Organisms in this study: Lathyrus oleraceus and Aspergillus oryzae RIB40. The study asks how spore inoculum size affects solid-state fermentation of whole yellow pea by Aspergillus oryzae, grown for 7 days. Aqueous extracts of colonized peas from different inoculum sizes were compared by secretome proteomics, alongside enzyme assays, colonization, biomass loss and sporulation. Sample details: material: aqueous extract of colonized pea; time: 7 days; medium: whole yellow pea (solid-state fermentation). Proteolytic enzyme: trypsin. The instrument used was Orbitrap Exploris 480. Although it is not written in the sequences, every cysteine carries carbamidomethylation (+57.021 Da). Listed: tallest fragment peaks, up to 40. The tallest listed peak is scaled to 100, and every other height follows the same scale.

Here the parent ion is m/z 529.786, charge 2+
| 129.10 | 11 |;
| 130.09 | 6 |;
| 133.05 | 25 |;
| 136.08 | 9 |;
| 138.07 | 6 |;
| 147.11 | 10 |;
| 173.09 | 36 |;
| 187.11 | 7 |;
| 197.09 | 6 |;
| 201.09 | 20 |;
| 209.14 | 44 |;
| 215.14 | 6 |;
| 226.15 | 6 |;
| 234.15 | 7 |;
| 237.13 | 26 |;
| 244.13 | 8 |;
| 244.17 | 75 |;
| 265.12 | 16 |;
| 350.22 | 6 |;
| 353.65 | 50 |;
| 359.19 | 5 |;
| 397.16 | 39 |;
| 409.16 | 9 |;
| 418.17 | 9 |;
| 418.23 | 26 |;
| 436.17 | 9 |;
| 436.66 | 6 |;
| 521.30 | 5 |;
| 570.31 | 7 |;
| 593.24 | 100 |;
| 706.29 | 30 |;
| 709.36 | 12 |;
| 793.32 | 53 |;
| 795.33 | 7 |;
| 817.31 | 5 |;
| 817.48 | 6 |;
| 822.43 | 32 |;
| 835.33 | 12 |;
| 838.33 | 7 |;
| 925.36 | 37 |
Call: HVFDKTSPK (prob. 45%)
Observed mass: 1057.557 Da
What each peak is: 129.10 is y1-H2O+ | 130.09 is y1-NH3+ | 147.11 is y1+ | 209.14 is a2+ | 226.15 is y2-H2O+ | 237.13 is b2+ | 244.17 is y2+ | 822.43 is y7+